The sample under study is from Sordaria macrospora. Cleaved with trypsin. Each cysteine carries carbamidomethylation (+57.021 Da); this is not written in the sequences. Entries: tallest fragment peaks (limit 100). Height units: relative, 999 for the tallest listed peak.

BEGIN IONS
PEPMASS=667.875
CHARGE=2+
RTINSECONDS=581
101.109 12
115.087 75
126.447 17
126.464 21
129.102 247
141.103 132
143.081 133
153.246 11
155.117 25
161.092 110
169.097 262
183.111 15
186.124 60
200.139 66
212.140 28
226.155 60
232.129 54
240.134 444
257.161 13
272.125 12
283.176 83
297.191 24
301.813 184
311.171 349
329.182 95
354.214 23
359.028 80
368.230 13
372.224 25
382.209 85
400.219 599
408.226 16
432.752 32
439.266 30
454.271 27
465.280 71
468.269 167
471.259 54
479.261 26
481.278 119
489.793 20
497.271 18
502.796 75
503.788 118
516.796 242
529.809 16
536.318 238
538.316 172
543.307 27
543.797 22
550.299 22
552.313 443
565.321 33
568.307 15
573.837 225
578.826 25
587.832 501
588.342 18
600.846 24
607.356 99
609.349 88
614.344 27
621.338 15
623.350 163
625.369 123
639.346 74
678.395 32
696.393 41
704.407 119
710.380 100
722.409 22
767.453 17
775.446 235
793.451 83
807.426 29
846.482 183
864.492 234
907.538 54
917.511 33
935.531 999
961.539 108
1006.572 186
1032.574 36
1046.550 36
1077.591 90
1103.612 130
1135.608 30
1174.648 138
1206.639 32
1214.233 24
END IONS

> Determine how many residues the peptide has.
Residues: 15.

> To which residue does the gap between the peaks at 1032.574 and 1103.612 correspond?
The residue mass of alanine (A) is 71.037, which matches the gap of 71.038.

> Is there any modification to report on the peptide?
Negative.

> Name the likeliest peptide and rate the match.
KAEAPKPAAAPAAAA (99%)

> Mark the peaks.
935.531: b10
400.219: b4
587.832: b13++
240.134: PAA internal
552.313: b12++
311.171: b3-H2O
169.097: AP internal
516.796: b11++
536.318: PKPAAA internal
775.446: b8-H2O
864.492: b9
1006.572: y12
846.482: b9-H2O
468.269: b10++
623.350: b14++
1174.648: b13
143.081: y2-H2O
141.103: AP-CO internal
1103.612: b12
625.369: b6
704.407: b7-H2O
503.788: y12++
161.092: y2
710.380: y9
607.356: b6-H2O
329.182: b3
382.209: b4-H2O
793.451: b8
465.280: PKPAA internal
200.139: b2
226.155: PK internal
471.259: y6
907.538: a10
232.129: y3
1032.574: b11
917.511: b10-H2O
432.752: b9++
1206.639: y14
1135.608: y13
543.307: b12-H2O++
614.344: b14-H2O++
479.261: b5-H2O
578.826: b13-H2O++
372.224: a4
297.191: APK internal
543.797: b12-NH3++
722.409: b7
497.271: b5
408.226: PAAAP internal
568.307: y13++
183.111: b2-NH3
368.230: KPAA internal
101.109: a1
272.125: AEA internal

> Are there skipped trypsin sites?
It contains 1, located after K1.

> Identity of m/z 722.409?
The ion b7 gives the peak at m/z 722.409; it corresponds to the first 7 residues (KAEAPKP), charge 1+.

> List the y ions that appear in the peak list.
y2, y3, y6, y9, y12, y13 and y14.

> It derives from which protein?
Uncharacterized protein (SMACR_02671, A0A8S9A356), residues 220 to 234.